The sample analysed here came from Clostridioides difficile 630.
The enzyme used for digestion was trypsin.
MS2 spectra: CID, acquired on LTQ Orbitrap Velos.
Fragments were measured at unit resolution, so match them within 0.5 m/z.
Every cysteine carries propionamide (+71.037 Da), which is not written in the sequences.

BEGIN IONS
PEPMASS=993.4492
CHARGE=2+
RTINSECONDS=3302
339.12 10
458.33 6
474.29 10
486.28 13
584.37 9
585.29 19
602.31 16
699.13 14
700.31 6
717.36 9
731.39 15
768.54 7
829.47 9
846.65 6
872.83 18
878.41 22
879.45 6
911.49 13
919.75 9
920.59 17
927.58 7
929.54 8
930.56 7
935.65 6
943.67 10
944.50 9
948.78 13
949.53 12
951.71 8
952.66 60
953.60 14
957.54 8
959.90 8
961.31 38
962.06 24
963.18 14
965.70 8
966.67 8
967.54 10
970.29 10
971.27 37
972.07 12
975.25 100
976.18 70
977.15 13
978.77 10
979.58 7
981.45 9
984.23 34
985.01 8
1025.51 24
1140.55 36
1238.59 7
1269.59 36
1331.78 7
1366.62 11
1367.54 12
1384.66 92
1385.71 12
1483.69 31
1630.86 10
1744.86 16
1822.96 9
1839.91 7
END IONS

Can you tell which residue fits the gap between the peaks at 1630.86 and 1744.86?
Spacing 114.00 -> asparagine (N), residue mass 114.04.

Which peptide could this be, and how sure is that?
QINFVDEDFM(+15.99)EQNNVK (99%)

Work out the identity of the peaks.
b3-NH3 = 339.12 | y4 = 474.29 | b4-NH3 = 486.28 | b5-H2O or y5-H2O = 584.37 | b5-NH3 or y5-NH3 = 585.29 | y5 or b5 = 602.31 | b6 = 717.36 | y6 = 731.39 | b7-NH3 = 829.47 | y14^2 = 872.83 | y7 = 878.41 | y7 13C = 879.45 | y15-H2O^2 = 920.59 | y15^2 = 929.54 | b8 = 961.31 | precursor-H2O^2 = 984.23 | y8 = 1025.51 | y9 = 1140.55 | b10-NH3 = 1238.59 | y10 = 1269.59 | b11-H2O or y11-H2O = 1366.62 | b11-NH3 or y11-NH3 = 1367.54 | y11 = 1384.66 | y11 13C = 1385.71 | y12 = 1483.69 | y13 = 1630.86 | y14 = 1744.86

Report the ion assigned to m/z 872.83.
The identity of the m/z 872.83 peak is y14^2: the last 14 residues (NFVDEDFMEQNNVK), charge 2+.

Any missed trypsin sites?
None present.

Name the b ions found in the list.
b6 and b8.